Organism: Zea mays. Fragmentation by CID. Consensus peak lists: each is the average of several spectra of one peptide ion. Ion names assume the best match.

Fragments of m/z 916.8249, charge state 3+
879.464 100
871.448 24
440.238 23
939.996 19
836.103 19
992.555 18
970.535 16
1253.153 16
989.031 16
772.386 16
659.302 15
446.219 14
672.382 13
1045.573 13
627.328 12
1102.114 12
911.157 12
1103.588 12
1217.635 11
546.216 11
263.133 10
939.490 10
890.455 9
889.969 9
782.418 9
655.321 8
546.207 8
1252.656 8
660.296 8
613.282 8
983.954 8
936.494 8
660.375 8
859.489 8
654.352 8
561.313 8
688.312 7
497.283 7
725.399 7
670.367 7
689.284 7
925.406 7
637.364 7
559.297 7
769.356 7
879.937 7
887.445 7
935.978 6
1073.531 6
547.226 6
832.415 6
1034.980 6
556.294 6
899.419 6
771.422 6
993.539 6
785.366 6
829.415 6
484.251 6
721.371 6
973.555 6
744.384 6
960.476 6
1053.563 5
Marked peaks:
484.251  y4
654.352  y6 +VA
725.399  y7 +A
782.418  y8 +G
879.464  y9 +P
440.238  y9^2
992.555  y10 +L
889.969  y18^2
939.490  y19^2 +V
989.031  y20^2 +V
1045.573  y21^2 +L
1102.114  y22^2 +I
1252.656  y25^2 +AN(+0.98)D
546.216  b5
659.302  b6 +I
772.386  b7 +L
871.448  b8 +V
744.384  a7
547.226  b5 isotope
660.296  b6 isotope
939.996  y19^2 isotope
1253.153  y25^2 isotope
Peptide candidates:
1. LMAN(+0.98)DILVVSGDLVTDVLPGAVAATHR - 0.90
PTMs: deamidation on N4
Bonds covered: 12 of 26